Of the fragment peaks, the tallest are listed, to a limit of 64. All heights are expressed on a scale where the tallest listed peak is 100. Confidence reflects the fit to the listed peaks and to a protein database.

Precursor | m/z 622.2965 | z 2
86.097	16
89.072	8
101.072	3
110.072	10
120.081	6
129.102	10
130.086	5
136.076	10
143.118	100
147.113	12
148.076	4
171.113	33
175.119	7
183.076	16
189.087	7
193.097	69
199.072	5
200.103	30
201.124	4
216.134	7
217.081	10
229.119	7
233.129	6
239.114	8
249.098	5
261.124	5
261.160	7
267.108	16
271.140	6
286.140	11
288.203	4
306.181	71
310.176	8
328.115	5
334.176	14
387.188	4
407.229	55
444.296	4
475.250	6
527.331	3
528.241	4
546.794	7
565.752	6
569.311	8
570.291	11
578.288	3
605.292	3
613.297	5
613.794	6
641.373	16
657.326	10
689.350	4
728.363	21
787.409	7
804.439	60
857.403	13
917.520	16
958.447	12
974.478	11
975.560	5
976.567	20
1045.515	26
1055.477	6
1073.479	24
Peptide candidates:
- GIDTEASYPYK - secure, 99%
Modified residues: none
Elemental formula: C56H82N12O20
Error: +1.3 ppm
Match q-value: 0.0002
Source protein: Cathepsin L (PSYICH_LOCUS10168, A0A9P0D0D5)
Residues: 201-211
Species: Psylliodes chrysocephalus
Fragment assignments:
86.097: imm. L/I
129.102: y1-H2O
130.086: y1-NH3
136.076: imm. Y
143.118: a2
147.113: y1
171.113: b2
286.140: b3
310.176: y2
387.188: b4
407.229: y3
528.241: y9-H2O^2
570.291: y4
657.326: y5
728.363: y6
857.403: y7
958.447: y8
1055.477: y9-H2O
1073.479: y9
Likely co-fragmented peptide: AQAGLDDVADAAK, charge 2, m/z 622.81; its peaks: b2 200.103, b3 271.140, y5 475.250, y7 689.350, y10 974.478, y11 1045.515

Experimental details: Origin (species): Psylliodes chrysocephalus. Experimental condition: material: whole body, adult females (pool of 4). Digestion of the proteins employed trypsin. Peptides were fragmented with HCD and the spectra were recorded on Q Exactive.